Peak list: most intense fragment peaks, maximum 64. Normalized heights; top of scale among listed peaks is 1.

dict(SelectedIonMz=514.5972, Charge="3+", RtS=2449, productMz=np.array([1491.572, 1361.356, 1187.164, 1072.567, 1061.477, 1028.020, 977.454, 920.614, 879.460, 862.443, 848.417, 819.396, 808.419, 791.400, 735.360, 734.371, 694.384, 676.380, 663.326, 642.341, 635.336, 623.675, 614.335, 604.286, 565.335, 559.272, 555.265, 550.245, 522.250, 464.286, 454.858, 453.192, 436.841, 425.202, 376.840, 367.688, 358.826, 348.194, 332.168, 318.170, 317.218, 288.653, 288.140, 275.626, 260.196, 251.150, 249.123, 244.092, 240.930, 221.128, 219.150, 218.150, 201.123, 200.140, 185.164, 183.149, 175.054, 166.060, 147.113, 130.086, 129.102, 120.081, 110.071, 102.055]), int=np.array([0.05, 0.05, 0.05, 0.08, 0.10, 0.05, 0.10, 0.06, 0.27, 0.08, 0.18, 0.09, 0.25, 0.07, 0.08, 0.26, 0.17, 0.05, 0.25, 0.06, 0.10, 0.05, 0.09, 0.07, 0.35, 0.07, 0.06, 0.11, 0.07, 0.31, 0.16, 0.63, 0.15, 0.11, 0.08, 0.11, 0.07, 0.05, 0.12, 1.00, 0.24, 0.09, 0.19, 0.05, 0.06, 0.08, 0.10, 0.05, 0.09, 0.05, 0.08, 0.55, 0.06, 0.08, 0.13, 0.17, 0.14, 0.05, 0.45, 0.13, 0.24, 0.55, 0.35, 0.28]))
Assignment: [+42.0106]-C[+57.0215]LHPLANETFVAK
Reliability: 99%
Other contenders: none
Mods: acetylation on the N-terminus and carbamidomethylation on C1; Molecular formula: C69H108N18O20S; Monoisotopic mass: 1540.7708 Da; Precursor mass error: -0.7 ppm; Bond coverage: 10 of 12; From protein: Four and a half LIM domains protein 1 (FHL1, Q13642); Protein positions: 71-83; Residues whose order the peaks leave open: C1-H3
Ion assignments: 102.055 (imm E); 110.071 (imm H); 120.081 (imm F); 129.102 (y1-H2O); 130.086 (y1-NH3); 147.113 (y1); 175.054 (a1); 200.140 (y2-H2O); 201.123 (y2-NH3); 218.150 (y2); 221.128 (TF-CO internal); 244.092 (NE internal); 249.123 (TF internal); 251.150 (LH internal); 275.626 (b4++); 288.140 (a2); 317.218 (y3); 332.168 (b5++); 348.194 (TFV internal); 367.688 (b6++); 425.202 (a3); 453.192 (b3); 464.286 (y4); 522.250 (a4); 550.245 (b4); 565.335 (y5); 604.286 (b10-H2O++); 635.336 (a5); 663.326 (b5); 694.384 (y6); 734.371 (b6); 791.400 (y7-NH3); 808.419 (y7); 848.417 (b7); 879.460 (y8); 977.454 (b8); 1061.477 (b9-NH3); 1072.567 (y10-NH3)

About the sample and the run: The material is from Homo sapiens. For digestion, trypsin was used. Fragmentation technique: HCD.